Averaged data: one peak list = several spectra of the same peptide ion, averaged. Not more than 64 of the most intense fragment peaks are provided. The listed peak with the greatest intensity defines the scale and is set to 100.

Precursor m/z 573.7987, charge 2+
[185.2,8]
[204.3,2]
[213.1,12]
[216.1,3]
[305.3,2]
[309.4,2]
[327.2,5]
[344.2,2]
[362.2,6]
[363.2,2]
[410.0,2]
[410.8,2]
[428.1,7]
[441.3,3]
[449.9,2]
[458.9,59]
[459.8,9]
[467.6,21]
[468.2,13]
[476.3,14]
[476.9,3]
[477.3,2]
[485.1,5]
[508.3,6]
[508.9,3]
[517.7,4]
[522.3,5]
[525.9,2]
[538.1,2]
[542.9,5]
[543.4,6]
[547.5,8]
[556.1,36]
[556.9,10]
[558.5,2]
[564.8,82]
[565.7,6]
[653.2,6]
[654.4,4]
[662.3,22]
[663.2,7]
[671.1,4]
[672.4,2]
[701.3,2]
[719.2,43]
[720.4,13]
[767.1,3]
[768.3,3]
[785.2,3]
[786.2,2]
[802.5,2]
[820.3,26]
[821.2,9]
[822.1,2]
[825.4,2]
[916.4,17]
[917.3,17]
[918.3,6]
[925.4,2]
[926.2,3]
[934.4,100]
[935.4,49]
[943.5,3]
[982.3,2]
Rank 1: LVNTGWNGTGK (almost certain)
Modified residues: none | Monoisotopic mass: 1145.5829 Da | Backbone bonds with an ion: 7 of 10 | From protein: Phosphoenolpyruvate carboxykinase (ATP) (pckA, P22259) | Protein's organism: Escherichia coli | Residues the ladder does not order: L1-V2, G8-T9, G10-K11
Assignments: 185.2 a2 | 213.1 b2 | 327.2 b3 | 362.2 y4 | 428.1 b4 | 458.9 y9-H2O 2+ | 467.6 y9 2+ | 468.2 b5-NH3 | 476.3 y5 | 485.1 b5 | 564.8 parent-H2O 2+ | 653.2 b6-H2O | 662.3 y6 | 663.2 y6 iso1 | 701.3 y7-H2O | 719.2 y7 | 820.3 y8 | 821.2 y8 iso1 | 916.4 y9-H2O | 917.3 y9-NH3 | 918.3 y9-NH3 iso1 | 925.4 b9-H2O | 934.4 y9 | 935.4 y9 iso1 | 943.5 b9

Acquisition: Organism: Escherichia coli. Frag. method: CID. Low-resolution MS/MS; allow 0.5 m/z on fragment masses.